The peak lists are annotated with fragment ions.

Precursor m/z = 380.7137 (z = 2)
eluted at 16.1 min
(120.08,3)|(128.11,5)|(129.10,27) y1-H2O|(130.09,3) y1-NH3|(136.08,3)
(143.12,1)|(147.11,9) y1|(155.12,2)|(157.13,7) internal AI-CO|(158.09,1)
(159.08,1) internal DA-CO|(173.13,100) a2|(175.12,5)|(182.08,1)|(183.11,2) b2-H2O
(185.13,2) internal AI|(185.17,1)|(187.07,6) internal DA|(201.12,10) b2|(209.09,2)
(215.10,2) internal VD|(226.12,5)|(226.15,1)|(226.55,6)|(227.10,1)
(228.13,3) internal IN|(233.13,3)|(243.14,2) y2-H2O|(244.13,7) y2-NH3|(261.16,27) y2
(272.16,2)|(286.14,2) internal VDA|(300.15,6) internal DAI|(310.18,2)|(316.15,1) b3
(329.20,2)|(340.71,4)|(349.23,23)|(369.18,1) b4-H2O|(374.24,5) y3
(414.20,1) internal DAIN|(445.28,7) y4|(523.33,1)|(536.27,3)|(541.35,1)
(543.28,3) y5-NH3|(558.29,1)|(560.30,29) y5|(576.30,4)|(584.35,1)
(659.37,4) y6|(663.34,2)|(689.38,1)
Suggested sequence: TVDAINK 0.99
Modifications: none; Formula: C32H57N9O12; Error: +0.2 ppm; Matched intensity: 75%; Source protein: ABC-type dipeptide transport system, periplasmic component (Ferpe_1837, H9UEE5); Order taken from the database: none

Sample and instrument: Derived from Fervidobacterium pennivorans DSM 9078. Conditions of this sample: strain: DSM 9078; genome: CP003260. enzyme=trypsin. The spectra were recorded on Orbitrap Exploris 480.